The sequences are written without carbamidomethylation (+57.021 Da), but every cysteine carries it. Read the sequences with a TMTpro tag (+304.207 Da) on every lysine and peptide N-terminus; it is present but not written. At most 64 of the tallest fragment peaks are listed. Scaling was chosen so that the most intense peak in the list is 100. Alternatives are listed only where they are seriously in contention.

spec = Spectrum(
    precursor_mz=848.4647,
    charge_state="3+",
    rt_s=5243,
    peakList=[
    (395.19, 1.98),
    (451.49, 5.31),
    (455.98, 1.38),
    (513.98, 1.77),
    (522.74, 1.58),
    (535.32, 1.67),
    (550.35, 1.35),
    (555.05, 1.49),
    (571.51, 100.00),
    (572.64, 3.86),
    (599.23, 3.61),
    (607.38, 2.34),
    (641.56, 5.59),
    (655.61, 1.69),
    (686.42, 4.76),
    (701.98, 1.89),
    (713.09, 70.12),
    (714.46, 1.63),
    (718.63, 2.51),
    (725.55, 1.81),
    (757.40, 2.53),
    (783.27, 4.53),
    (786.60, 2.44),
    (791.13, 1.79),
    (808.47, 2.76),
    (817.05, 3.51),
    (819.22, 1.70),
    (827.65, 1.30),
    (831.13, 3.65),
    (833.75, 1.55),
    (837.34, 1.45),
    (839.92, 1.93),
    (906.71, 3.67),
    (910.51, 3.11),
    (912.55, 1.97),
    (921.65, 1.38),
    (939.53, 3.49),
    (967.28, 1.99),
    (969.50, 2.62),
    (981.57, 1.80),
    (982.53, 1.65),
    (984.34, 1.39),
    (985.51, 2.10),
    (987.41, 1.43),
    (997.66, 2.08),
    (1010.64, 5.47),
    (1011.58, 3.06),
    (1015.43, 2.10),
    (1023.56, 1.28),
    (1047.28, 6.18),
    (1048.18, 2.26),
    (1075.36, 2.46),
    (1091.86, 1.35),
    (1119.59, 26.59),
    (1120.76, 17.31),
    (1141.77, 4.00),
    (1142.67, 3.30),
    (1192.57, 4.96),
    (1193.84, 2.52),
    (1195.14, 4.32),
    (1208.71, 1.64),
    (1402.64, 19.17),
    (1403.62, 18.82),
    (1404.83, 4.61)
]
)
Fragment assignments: 808.47 is y7; 1119.59 is y10; 1402.64 is y13; 1141.77 is b7; 571.51 is b7^2; 713.09 is b10^2; 1010.64 is b16^2; 1075.36 is b17^2; 1120.76 is y10 13C; 1142.67 is b7 13C; 1403.62 is y13 13C
Matches: {"ERPIILDPADPTLNVAEGYR": 0.90}
Formula: C107[13C]7H184N28[15N]2O35; Explained intensity: 67%; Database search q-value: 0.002; Source protein: 2'-5'-oligoadenylate synthase-like protein (OASL, Q15646); Observed mass: 2542.372 Da

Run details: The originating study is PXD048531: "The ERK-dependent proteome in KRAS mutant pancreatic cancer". Sample organism: Homo sapiens. Experimental condition: material: cultured cells; health: pancreatic ductal adenocarcinoma (KRAS mutant); extract: total peptides (global proteome); multiplexed conditions: SCH772984 1 uM vs vehicle (DMSO), 1 h and 24 h; fraction: 16. The protease used was trypsin. Instrument = Orbitrap Fusion Lumos; fragmentation = CID. The fragment scans are low resolution (about ±0.5 m/z).